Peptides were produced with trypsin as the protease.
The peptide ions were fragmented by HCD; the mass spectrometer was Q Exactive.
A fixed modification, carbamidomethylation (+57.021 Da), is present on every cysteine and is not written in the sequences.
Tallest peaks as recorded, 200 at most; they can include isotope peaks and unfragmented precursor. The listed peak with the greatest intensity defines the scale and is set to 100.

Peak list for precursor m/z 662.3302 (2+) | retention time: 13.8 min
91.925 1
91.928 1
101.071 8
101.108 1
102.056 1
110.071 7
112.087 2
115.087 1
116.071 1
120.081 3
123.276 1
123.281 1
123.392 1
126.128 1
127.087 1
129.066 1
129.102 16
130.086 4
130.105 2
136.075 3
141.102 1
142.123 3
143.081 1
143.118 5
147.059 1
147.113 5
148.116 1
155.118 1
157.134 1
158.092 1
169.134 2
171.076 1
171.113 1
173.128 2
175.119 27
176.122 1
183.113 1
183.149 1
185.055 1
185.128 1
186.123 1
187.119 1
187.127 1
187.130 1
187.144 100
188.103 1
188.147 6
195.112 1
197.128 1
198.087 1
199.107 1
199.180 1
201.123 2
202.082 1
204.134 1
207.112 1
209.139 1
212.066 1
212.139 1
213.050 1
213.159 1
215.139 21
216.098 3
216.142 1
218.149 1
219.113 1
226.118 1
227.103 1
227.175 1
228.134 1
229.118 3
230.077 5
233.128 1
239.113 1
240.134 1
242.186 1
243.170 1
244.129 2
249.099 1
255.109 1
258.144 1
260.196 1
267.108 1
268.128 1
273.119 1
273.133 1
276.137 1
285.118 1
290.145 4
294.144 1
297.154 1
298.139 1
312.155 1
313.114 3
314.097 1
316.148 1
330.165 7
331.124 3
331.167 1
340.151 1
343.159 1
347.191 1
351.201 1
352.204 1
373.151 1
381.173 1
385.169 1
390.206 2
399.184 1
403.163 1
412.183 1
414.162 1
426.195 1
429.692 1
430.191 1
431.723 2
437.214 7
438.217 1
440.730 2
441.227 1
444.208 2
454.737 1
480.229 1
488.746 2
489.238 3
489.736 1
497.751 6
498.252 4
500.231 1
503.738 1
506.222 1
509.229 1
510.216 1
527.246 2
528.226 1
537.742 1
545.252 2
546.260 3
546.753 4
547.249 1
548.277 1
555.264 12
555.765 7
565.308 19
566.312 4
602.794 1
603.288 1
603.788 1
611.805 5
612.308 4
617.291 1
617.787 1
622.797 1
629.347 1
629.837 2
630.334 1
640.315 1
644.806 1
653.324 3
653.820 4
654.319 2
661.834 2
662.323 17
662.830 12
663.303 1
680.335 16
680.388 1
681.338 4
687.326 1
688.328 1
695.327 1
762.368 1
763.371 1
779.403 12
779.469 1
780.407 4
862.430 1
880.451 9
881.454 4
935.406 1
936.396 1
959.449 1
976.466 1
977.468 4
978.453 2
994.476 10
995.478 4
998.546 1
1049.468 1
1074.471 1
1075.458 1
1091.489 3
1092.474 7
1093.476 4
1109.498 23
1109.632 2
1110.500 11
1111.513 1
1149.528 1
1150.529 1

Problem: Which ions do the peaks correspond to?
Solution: y1 +R (175.119); y2 +D (290.145); y3 +F (437.214); y4 +K (565.308); y5 +D (680.335); y6 +V (779.403); y6++ (390.206); y7 +T (880.451); y7++ (440.730); y8++ +N (497.751); y9++ +D (555.264); y10++ +L (611.805); b2 +TL (215.139); b3 +D (330.165); b4 +N (444.208); b5 +T (545.252); y1-NH3 (158.092); y2-NH3 (273.119); y4-NH3 (548.277); y7-H2O++ (431.723); y8-NH3 (977.468); y8-H2O++ (488.746); y8-NH3++ (489.238); y9-H2O++ (546.260); y9-NH3++ (546.753); y10-NH3++ (603.288); b2-H2O (197.128); b3-H2O (312.155); b4-H2O (426.195); b5-H2O (527.246); b5-NH3 (528.226); a2 (187.144); precursor-H2O++ (653.324); precursor-NH3++ (653.820); int(TV-CO) (173.128); int(TV-H2O) (183.113); int(NT-CO) (188.103); int(NT-H2O) (198.087); int(TV) (201.123); int(DN-CO) (202.082); int(NT) (216.098); int(LD) (229.118); int(DN) (230.077); int(DK) (244.129); int(TVD-H2O) (298.139); int(DNT-H2O) (313.114); int(TVD) (316.148); int(DNT) (331.124); int(LDN) (343.159); int(DNTV) (430.191); int(DKFD) (506.222); imm(K) (101.108); imm(R-NH3) (112.087); imm(F) (120.081); y1 isotope (176.122); a2 isotope (188.147); b2 isotope (216.142); b3 isotope (331.167); y3 isotope (438.217); y7++ isotope (441.227); y8-NH3++ isotope (489.736); y8++ isotope (498.252); y9++ isotope (555.765); y4 isotope (566.312); y10-NH3++ isotope (603.788); y10++ isotope (612.308); precursor-NH3++ isotope (654.319); y5 isotope (681.338); y6 isotope (780.407); y7 isotope (881.454)

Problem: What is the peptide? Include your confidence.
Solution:
  TLDNTVDKFDR (confidence 99%)

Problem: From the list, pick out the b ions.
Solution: b2, b3, b4 and b5.

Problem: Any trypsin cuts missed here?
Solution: Cleavage was missed after K8, for a total of 1.

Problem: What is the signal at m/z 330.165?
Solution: The m/z 330.165 peak is b3, meaning the first 3 residues (TLD), charge 1+.